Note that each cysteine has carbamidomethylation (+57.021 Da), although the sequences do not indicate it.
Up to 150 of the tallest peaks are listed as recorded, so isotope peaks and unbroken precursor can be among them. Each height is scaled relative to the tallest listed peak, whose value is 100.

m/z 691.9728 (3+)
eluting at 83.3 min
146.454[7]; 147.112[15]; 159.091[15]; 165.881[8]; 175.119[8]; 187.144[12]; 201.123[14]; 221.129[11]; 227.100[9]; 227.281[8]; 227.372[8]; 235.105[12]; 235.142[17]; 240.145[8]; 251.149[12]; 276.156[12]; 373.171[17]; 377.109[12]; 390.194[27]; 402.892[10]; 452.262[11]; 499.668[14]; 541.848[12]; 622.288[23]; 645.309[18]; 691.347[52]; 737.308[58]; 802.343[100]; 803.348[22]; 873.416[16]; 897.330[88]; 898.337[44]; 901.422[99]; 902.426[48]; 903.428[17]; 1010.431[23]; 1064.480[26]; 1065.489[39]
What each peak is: 147.112 y1, 276.156 y2, 390.194 y3, 622.288 y5, 737.308 y6, 897.330 y7, 1010.431 y8, 802.343 b6, 901.422 b7, 1064.480 b8, 373.171 y3-NH3, 235.142 a2, 251.149 internal LH, 377.109 internal CDT, 803.348 b6 isotope, 898.337 y7 isotope, 902.426 b7 isotope, 903.428 b7 2nd isotope
Proposed peptide: VYLHCEVYLCDTMNEK
Reliability: very high, 99%
Mods: only the fixed ones
Molecular formula: C89H136N22O29S3
Precursor mass error: -1.9 ppm
Bond coverage: 9 of 15
From protein: Uromodulin (UMOD, P07911)
Protein positions: 562-577
Precursor neutral mass: 2072.897 Da
Residues the ladder does not order: V1-E6, T12-M13

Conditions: Species sampled: Homo sapiens. Recorded for this sample: material: urine; method: MStern blot, Q Exactive, 75 min gradient, DDA. Fragmentation = HCD.